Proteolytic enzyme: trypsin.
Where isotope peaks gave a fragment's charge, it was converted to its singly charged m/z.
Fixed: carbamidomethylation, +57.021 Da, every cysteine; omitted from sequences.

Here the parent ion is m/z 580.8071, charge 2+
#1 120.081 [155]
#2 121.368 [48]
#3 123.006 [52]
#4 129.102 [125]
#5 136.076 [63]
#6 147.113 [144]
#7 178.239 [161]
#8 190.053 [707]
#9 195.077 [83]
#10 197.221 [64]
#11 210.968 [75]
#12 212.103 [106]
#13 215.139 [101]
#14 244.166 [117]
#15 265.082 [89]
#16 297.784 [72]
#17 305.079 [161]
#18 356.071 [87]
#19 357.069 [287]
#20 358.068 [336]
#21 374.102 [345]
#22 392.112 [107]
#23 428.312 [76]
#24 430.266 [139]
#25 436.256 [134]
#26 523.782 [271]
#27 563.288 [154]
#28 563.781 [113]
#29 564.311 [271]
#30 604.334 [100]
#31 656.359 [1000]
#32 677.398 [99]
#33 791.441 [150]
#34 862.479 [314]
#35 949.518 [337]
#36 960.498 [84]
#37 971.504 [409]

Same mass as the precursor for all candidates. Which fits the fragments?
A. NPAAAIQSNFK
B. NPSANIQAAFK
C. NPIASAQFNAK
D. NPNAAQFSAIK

B (NPSANIQAAFK). For the b and y ions, the match counts are 4 for A, 9 for B, 4 for C and 4 for D.

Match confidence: 0.99
Labelled peaks: y9+ (949.52), y8+ (862.48), y10++ (523.78), y5+ (564.31), imm(F) (120.08), y7+ (791.44), y1+ (147.11), y4+ (436.26), y1-H2O+ (129.10), b2+ (212.10), y6+ (677.40), b2-NH3+ (195.08)